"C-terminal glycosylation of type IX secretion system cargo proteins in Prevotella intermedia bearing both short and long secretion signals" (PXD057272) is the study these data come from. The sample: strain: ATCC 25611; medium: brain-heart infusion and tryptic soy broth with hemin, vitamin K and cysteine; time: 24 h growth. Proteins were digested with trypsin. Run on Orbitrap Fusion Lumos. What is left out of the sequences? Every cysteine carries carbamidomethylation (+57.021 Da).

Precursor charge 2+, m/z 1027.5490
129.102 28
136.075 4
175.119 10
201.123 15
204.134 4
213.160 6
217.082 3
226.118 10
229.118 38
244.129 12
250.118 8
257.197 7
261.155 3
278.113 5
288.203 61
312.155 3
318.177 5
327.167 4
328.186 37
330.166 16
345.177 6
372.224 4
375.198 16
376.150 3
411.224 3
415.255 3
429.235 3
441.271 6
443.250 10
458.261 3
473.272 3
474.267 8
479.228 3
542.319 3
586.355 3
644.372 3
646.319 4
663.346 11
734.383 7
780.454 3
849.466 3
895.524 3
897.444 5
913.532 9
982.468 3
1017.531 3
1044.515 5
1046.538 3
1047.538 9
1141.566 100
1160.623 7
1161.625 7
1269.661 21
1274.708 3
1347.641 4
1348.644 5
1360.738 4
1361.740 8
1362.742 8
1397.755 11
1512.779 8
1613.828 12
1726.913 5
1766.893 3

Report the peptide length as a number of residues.
Residue count: 17.

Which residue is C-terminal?
R, arginine.

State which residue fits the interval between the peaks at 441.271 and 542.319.
Spacing 101.048 -> threonine (T), residue mass 101.048.

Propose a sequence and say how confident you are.
DIVLTDKKPFYAPYDIR (high)

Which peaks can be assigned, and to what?
136.075 imm(Y); 175.119 y1; 201.123 a2; 213.160 int. IV; 217.082 int. TD; 229.118 b2; 244.129 int. DK; 257.197 int. KK; 288.203 y2; 312.155 int. LTD-H2O; 327.167 int. TDK-H2O; 328.186 b3; 330.166 int. LTD; 345.177 int. TDK; 372.224 int. DKK; 376.150 int. PYD; 429.235 int. VLTD; 441.271 b4; 458.261 int. LTDK; 473.272 int. TDKK; 479.228 int. PFYA; 542.319 b5; 646.319 y5-NH3; 663.346 y5; 734.383 y6; 895.524 b8-H2O; 897.444 y7; 913.532 b8; 1044.515 y8; 1141.566 y9; 1269.661 y10; 1397.755 y11; 1512.779 y12; 1613.828 y13; 1726.913 y14; 1766.893 b15

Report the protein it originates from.
Uncharacterized protein (CTI16_00210, A0AAJ3V9A7), residues 898 to 914 (shared; other genes: 8).

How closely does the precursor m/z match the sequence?
The calculated m/z is 1027.5515, so the error is -2.4 ppm.

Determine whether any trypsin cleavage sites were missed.
Cleavage did not occur after K7; the total is 1.

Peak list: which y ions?
y1, y2, y5, y6, y7, y8, y9, y10, y11, y12, y13 and y14.